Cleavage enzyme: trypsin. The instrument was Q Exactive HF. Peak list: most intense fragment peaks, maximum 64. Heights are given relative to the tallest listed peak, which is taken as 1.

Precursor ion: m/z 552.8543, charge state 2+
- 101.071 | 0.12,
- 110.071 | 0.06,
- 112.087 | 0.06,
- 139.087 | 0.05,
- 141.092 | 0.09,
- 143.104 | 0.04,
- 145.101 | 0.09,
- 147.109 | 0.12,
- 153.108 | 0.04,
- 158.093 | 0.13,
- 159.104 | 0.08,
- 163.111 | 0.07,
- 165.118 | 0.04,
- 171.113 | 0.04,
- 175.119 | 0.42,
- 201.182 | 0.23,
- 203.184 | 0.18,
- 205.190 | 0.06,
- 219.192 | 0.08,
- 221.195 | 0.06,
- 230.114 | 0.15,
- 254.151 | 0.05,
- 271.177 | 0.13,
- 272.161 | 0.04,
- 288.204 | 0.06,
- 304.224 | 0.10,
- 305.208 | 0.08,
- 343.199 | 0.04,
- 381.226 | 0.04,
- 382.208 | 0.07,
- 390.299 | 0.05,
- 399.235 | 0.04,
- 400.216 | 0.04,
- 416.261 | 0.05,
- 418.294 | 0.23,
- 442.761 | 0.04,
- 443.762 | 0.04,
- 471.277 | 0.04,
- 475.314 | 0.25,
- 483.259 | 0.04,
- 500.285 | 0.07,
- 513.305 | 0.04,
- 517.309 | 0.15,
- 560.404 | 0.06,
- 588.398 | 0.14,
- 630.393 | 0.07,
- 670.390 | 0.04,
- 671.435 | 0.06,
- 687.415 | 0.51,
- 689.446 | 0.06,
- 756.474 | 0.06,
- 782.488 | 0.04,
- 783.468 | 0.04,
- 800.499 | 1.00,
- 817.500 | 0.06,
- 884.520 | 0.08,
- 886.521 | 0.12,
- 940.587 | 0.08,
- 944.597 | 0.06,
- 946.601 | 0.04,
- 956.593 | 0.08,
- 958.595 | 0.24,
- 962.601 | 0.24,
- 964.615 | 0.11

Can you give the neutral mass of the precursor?
1103.694 Da, from (m/z − 1.00728) × 2.

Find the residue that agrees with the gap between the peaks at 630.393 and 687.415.
The difference is 57.022, which corresponds to glycine (G), residue mass 57.021.

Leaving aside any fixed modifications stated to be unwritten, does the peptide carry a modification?
Yes, modified as follows: an iTRAQ 8-plex tag on the N-terminus.

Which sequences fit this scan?
[iTRAQ8plex]-LGITQLR (very high)

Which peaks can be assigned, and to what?
175.119: y1
288.204: y2
416.261: y3
517.309: y4
630.393: y5
687.415: y6
418.294: b1
475.314: b2
588.398: b3
689.446: b4
817.500: b5
158.093: y1-17
271.177: y2-17
399.235: y3-17
500.285: y4-17
670.390: y6-17
671.435: b4-18
390.299: a1
560.404: a3
254.151: int(GIT-18)
272.161: int(GIT)
343.199: int(ITQ)
400.216: int(GITQ)
101.071: immonium Q
112.087: immonium R-17

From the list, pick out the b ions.
b1, b2, b3, b4 and b5.

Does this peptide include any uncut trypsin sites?
No site was missed.

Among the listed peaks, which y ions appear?
y1, y2, y3, y4, y5 and y6.

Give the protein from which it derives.
Phenylalanine--tRNA ligase alpha subunit (A0A8C2SLW6), residues 432 to 438; the same sequence is also encoded elsewhere (other genes: 2).